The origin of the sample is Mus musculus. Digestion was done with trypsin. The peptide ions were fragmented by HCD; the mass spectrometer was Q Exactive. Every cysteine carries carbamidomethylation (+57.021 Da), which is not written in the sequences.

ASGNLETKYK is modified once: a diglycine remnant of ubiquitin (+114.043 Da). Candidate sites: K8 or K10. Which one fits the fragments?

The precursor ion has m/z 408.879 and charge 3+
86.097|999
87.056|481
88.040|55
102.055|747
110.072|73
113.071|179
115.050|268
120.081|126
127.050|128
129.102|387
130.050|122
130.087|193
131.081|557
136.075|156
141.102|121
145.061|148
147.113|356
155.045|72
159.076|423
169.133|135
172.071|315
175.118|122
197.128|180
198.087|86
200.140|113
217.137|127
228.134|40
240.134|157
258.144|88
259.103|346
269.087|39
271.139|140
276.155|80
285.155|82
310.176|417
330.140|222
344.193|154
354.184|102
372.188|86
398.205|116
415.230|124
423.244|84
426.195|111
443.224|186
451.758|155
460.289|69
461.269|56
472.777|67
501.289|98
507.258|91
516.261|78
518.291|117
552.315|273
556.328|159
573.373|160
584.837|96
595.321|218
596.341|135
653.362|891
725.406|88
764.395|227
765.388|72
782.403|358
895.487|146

The fragment evidence, y1 at 147.113 and y2 at 310.176, agrees with K8 but not with K10. K8 carries the modification: ASGNLETK(+114.04)YK.

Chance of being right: 99%
Marked peaks: 147.113: y1 +K | 310.176: y2 +Y | 552.315: y3 +K(+114.04) | 653.362: y4 +T | 782.403: y5 +E | 895.487: y6 +L | 159.076: b2 +AS | 330.140: b4 +GN | 443.224: b5 +L | 129.102: y1-H2O | 130.087: y1-NH3 | 764.395: y5-H2O | 198.087: b3-H2O | 426.195: b5-NH3 | 131.081: a2 | 415.230: a5 | 127.050: internal-SG-H2O | 145.061: internal-SG | 172.071: internal-GN | 200.140: internal-NL-CO | 228.134: internal-NL | 259.103: internal-SGN | 285.155: internal-GNL | 344.193: internal-TK(+114.04) | 372.188: internal-SGNL | 507.258: internal-TK(+114.04)Y | 86.097: immonium L/I | 87.056: immonium N | 102.055: immonium E | 136.075: immonium Y